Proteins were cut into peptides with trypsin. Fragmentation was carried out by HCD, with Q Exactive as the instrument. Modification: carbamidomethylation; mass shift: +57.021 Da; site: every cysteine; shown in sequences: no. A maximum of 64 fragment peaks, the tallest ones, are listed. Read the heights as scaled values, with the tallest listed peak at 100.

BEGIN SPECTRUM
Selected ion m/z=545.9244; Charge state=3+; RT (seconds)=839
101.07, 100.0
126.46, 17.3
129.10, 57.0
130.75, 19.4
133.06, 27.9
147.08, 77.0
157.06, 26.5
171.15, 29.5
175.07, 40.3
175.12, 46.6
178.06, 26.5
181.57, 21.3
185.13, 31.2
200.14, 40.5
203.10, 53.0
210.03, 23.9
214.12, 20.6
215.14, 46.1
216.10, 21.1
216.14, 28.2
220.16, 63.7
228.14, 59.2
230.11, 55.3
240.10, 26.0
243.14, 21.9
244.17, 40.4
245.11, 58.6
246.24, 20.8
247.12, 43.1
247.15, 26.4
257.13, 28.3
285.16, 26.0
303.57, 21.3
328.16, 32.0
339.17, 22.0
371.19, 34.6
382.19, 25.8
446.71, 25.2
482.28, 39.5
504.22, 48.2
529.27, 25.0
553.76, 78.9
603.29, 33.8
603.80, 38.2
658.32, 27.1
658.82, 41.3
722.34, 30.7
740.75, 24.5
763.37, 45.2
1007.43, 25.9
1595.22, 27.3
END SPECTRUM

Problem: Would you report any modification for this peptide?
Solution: The answer is no.

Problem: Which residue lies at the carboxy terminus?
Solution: R (arginine).

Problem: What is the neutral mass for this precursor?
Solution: Result 1634.751 Da; calc: (m/z − 1.00728) × 3.

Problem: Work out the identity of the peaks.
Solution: 101.07 -> imm(Q); 147.08 -> a(2); 157.06 -> b(2)-H2O; 175.07 -> b(2); 175.12 -> y(1); 382.19 -> y(7) 2+; 446.71 -> y(8) 2+; 504.22 -> y(9) 2+; 553.76 -> y(10) 2+; 603.29 -> y(11) 2+; 603.80 -> y(11) 2+ 13C; 658.32 -> y(12)-H2O 2+; 658.82 -> y(12)-NH3 2+; 722.34 -> y(13)-H2O 2+; 763.37 -> y(7); 1007.43 -> y(9)

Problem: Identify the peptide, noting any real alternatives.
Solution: SSQQVVDEGSNSKDR
Match confidence: high, 99%
Alternatives: nothing close

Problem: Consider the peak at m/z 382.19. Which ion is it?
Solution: The peak at m/z 382.19 is y(7) 2+: the last 7 residues (GSNSKDR), charge 2+.

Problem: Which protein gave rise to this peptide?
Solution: EDR1/CTR1/ARMC3-like peptidase-like domain-containing protein (AXG93_1865s1260, A0A176WG91), residues 623 to 637.

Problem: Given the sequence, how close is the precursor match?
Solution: Since the calculated m/z is 545.9238, the error works out to +1.1 ppm.

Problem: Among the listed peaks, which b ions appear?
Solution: b2.